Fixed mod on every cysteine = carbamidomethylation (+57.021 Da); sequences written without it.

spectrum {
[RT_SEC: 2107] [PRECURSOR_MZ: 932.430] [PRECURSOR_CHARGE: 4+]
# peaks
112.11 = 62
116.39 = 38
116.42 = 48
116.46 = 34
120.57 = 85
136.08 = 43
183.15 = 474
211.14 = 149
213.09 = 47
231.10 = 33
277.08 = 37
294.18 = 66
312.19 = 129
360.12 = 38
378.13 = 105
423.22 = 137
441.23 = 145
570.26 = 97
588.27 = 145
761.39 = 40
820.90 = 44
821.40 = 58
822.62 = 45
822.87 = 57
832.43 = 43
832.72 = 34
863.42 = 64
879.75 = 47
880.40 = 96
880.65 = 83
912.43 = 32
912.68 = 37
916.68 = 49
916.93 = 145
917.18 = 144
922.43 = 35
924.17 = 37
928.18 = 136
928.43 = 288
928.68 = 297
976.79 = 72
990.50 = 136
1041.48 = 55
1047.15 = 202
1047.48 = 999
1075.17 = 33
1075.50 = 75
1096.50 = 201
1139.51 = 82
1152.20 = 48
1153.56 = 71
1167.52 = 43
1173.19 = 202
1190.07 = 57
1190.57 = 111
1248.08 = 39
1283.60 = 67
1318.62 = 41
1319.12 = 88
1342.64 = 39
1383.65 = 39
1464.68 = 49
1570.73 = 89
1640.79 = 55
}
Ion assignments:
761.39	y6
832.43	y7
990.50	y9
1153.56	y10
1640.79	y15
820.90	y15 2+
1190.07	y21 2+
1318.62	y24 2+
1047.15	y28 3+
211.14	b2
312.19	b3
441.23	b4
588.27	b5
294.18	b3-H2O
423.22	b4-H2O
570.26	b5-H2O
183.15	a2
928.18	prec-NH3 4+
213.09	int. PD
231.10	int. TE
277.08	int. EM[Oxidation]
360.12	int. M[Oxidation]PD
378.13	int. TEM[Oxidation]
136.08	imm Y
821.40	y15 2+ isotope
928.43	prec-NH3 4+ isotope
928.68	prec-NH3 4+ 2nd isotope
1190.57	y21 2+ isotope
1319.12	y24 2+ isotope
Best candidate: [Delta:H(2)C(2)]-ALTEM[Oxidation]PDYQAADERPNNQPTTSTYGTANTENRK
How sure: 0.40
Neutral mass: 3725.691 Da

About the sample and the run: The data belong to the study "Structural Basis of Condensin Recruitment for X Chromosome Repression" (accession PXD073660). The sample is from Caenorhabditis elegans. The sample: treatment: BS3 cross-linking; dose: 0.5 mM BS3; extract: in-gel trypsin digest of cross-linked bands. Digestion of the proteins employed trypsin. Mass spectrometer: Orbitrap Ascend.